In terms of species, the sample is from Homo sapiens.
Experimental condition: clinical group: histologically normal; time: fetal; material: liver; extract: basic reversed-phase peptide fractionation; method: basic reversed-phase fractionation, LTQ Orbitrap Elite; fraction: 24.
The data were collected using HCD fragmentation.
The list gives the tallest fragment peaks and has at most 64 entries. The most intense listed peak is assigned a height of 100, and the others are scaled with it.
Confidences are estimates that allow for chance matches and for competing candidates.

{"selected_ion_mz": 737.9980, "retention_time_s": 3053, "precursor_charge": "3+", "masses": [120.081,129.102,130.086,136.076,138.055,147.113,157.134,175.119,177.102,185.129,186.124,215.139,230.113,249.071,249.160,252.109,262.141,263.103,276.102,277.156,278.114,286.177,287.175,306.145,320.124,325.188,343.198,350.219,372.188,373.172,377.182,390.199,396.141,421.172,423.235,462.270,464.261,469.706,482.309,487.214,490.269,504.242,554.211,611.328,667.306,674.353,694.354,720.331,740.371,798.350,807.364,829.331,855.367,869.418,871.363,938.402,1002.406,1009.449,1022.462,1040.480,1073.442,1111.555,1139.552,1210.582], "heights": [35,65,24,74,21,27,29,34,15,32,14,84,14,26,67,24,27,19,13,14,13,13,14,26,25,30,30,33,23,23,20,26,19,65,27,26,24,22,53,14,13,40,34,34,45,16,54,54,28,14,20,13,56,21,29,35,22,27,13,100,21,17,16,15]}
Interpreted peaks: 147.11 is y1 +K, 262.14 is y2 +D, 390.20 is y3 +Q, 504.24 is y4 +N, 667.31 is y5 +Y, 798.35 is y6 +M, 855.37 is y7 +G, 1002.41 is y8 +M[Oxidation], 1073.44 is y9 +A, 350.22 is b3 +LVH, 464.26 is b4 +N, 611.33 is b5 +F, 740.37 is b6 +E, 869.42 is b7 +E, 1040.48 is b10 +GGG, 1139.55 is b11 +V, 1210.58 is b12 +A, 129.10 is y1-H2O, 130.09 is y1-NH3, 372.19 is y3-H2O, 373.17 is y3-NH3, 487.21 is y4-NH3, 938.40 is y8-CH4SO, 1022.46 is b10-H2O, 1111.56 is a11, 276.10 is internal AM[Oxidation]G, 120.08 is Imm-F, 136.08 is Imm-Y
Top hit: LVHNFEEGGGVAM[Oxidation]GMYNQDK [secure]
Chemical formula: C94H142N26O32S2
Bonds covered: 15 of 19
Taxon: Homo sapiens